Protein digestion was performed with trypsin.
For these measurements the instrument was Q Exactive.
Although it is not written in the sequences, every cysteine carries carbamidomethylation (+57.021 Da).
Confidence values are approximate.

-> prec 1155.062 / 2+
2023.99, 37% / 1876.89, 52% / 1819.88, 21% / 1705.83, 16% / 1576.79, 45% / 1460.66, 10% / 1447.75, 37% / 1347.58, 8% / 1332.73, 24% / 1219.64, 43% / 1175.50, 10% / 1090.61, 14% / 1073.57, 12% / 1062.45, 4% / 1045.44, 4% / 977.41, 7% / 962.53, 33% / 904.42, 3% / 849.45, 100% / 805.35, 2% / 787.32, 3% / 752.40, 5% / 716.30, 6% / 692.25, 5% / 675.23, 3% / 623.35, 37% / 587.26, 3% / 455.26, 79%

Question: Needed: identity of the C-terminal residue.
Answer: K (lysine).

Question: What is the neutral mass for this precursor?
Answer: The m/z less the proton mass (1.00728), all multiplied by 2, is 2308.109 Da.

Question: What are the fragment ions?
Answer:
m/z 455.26: y4
m/z 587.26: b5-NH3
m/z 623.35: y6
m/z 716.30: b6-NH3
m/z 752.40: y7
m/z 849.45: y8
m/z 962.53: y9
m/z 977.41: b8
m/z 1073.57: y10-NH3
m/z 1090.61: y10
m/z 1219.64: y11
m/z 1332.73: y12
m/z 1347.58: b11
m/z 1447.75: y13
m/z 1460.66: b12
m/z 1576.79: y14
m/z 1705.83: y15
m/z 1819.88: y16
m/z 1876.89: y17
m/z 2023.99: y18

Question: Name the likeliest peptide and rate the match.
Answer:
1) VWFGNEEDLEQLPEPAPPNK - 0.99

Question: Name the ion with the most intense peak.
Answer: The signal at m/z 849.45 corresponds to y8, namely the last 8 residues (PEPAPPNK), charge 1+.